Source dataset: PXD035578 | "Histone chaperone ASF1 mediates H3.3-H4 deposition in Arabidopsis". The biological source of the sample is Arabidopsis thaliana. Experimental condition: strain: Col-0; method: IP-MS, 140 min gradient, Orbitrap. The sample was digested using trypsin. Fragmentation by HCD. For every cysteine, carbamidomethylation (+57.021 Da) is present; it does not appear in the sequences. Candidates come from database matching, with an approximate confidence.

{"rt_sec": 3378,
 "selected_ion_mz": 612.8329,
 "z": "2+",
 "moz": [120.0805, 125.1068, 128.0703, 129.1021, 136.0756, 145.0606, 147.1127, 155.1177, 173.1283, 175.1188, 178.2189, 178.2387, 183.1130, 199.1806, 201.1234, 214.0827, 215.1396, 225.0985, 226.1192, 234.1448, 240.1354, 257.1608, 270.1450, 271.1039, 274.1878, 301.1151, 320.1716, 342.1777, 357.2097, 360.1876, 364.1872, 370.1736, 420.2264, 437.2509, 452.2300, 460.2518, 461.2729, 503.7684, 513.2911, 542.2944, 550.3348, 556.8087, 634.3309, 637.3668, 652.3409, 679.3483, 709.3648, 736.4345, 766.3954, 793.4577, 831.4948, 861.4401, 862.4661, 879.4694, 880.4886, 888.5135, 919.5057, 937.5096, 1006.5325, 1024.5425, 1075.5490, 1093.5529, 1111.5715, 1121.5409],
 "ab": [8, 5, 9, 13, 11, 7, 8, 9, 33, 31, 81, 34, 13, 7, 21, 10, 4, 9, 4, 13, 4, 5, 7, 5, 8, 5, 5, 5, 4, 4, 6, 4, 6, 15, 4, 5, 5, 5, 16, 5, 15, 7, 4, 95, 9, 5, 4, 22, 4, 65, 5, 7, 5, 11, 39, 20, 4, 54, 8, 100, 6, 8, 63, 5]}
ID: LSSGSGVSLYVR (firm, 99%)
PTMs: none
Elemental formula: C53H89N15O18
Calculated monoisotopic mass: 1223.6510 Da
Error: +0.2 ppm
Explained intensity: 62%
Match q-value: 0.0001
Stretches of unproven order: none
Peak assignments:
- 136.0756: Y immonium
- 145.0606: internal SG
- 173.1283: a2
- 175.1188: y1
- 183.1130: b2-H2O
- 201.1234: b2
- 257.1608: y2-NH3
- 270.1450: b3-H2O
- 274.1878: y2
- 364.1872: internal SLY
- 420.2264: y3-NH3
- 437.2509: y3
- 460.2518: y9-H2O++
- 503.7684: y10-H2O++
- 550.3348: y4
- 637.3668: y5
- 736.4345: y6
- 793.4577: y7
- 880.4886: y8
- 919.5057: y9-H2O
- 937.5096: y9
- 1006.5325: y10-H2O
- 1024.5425: y10
- 1111.5715: y11